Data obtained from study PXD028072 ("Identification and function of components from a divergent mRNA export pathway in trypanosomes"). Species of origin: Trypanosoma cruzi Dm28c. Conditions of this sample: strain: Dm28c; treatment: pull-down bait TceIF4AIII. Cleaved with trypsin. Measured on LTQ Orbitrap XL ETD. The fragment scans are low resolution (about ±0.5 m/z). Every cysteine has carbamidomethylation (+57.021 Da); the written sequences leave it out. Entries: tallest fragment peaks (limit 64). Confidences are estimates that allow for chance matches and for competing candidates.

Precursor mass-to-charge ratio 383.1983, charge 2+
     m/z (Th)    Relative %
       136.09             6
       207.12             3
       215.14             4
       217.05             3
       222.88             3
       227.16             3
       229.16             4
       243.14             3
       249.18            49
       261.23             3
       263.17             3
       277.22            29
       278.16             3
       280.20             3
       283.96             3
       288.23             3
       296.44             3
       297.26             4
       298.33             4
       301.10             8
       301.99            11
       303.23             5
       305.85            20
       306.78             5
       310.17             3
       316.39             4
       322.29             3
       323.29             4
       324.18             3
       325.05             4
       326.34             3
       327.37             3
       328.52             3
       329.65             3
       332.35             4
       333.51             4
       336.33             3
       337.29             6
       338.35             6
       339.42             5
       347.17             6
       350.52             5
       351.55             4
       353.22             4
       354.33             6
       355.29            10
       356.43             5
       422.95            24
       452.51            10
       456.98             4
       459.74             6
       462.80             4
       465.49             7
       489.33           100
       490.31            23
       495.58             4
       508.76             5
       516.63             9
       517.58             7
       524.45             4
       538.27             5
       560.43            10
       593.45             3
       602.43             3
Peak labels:
- y5, 489.33
- y6, 602.43
- y6++, 301.99
- b2, 277.22
- a2, 249.18
- y5 isotope, 490.31
Candidates, best first:
1) YIGEGAR (80%)